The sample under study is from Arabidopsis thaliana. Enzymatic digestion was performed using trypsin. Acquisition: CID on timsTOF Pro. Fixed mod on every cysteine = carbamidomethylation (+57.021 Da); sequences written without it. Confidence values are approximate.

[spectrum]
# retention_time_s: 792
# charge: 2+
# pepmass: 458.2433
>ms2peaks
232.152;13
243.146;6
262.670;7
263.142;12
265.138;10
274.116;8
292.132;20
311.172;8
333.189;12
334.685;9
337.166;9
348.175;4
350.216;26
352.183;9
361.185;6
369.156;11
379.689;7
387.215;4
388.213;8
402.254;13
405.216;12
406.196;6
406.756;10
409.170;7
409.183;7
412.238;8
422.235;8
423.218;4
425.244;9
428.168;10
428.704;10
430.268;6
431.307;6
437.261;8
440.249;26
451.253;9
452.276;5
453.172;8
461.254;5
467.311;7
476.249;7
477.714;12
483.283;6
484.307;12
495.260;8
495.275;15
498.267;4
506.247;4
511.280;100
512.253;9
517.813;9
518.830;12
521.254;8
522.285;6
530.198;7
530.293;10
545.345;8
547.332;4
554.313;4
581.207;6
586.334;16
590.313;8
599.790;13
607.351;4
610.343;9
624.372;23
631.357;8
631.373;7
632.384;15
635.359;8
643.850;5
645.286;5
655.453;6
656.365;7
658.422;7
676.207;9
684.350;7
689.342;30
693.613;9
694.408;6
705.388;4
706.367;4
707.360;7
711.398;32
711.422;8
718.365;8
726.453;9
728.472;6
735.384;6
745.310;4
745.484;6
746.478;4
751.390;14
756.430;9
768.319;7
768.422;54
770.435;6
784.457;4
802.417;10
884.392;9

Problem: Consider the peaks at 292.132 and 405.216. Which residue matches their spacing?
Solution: It works out to 113.084, which fits leucine or isoleucine (L/I) (residue mass 113.084).

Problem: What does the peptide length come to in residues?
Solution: Peptide length = 9 residues.

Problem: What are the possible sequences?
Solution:
* FGSIAAHGR (99%)

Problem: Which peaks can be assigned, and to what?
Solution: b3-H2O at 274.12, b3 at 292.13, int. AAHG at 337.17, y3-NH3 at 352.18, b4 at 405.22, y4-NH3 at 423.22, y4 at 440.25, b5 at 476.25, y5 at 511.28, y6 at 624.37, b7 at 684.35, y7 at 711.40, y8-NH3 at 751.39, y8 at 768.42